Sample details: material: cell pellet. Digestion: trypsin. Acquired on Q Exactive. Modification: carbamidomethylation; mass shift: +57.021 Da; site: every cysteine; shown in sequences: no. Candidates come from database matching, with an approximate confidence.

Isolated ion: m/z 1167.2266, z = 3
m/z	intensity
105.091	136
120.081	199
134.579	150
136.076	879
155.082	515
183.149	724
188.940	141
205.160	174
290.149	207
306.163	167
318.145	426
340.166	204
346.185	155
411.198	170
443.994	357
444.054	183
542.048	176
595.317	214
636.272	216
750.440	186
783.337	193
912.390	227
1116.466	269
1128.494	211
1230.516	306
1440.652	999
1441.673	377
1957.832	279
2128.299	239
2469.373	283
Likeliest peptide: APGGQAILIDSLENYPGYAEPINGFEFSENMR (probable, 90%)
Mods: none
Elemental formula: C156H231N39O51S
Bond coverage: 9 of 31
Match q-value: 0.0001
Neutral mass: 3498.658 Da
Order not shown by the fragments: A1-Q5, A6-I7, L8-E20, P21-I22, G24-F25, S28-N30, M31-R32
Ions assigned:
mz,ion
120.081,immonium F
136.076,immonium Y
155.082,int. PG
306.163,y2
318.145,int. YPG
411.198,b5
595.317,b7
636.272,y5
783.337,y6
912.390,y7
1116.466,y9
1230.516,y10
1440.652,y12